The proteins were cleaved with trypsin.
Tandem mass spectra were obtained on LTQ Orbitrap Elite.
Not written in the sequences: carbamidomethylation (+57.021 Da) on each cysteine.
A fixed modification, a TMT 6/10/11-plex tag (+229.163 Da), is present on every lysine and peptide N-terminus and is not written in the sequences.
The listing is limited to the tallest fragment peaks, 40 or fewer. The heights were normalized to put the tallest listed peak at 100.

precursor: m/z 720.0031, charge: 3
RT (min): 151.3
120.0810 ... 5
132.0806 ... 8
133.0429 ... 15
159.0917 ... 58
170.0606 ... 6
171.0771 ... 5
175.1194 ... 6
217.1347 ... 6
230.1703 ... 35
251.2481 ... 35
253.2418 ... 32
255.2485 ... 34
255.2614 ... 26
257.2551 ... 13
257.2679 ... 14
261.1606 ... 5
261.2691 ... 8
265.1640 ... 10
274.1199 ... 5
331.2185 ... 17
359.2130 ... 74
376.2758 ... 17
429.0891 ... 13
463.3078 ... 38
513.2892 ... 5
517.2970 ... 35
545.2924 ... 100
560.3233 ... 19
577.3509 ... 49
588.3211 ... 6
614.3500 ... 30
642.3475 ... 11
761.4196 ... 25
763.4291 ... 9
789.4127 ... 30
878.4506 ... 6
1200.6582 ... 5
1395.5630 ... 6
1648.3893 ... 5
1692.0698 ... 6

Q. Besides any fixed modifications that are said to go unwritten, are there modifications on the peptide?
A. No modification to report.

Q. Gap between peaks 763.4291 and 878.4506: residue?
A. Gap: 115.0215 | Match: aspartate (D) | Residue mass: 115.0269

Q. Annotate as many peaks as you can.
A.
376.2758: y1 +K
463.3078: y2 +S
577.3509: y3 +N
763.4291: y4 +W
878.4506: y5 +D
359.2130: b1 +E
545.2924: b2 +W
642.3475: b3 +P
789.4127: b4 +F
1395.5630: b9
560.3233: y3-NH3
331.2185: a1
517.2970: a2
614.3500: a3
761.4196: a4
120.0810: imm(F)
133.0429: imm(C(cam))
159.0917: imm(W)
230.1703: intact tag

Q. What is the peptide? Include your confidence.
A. EWPFCTDDDWNSK
Estimated probability: 99%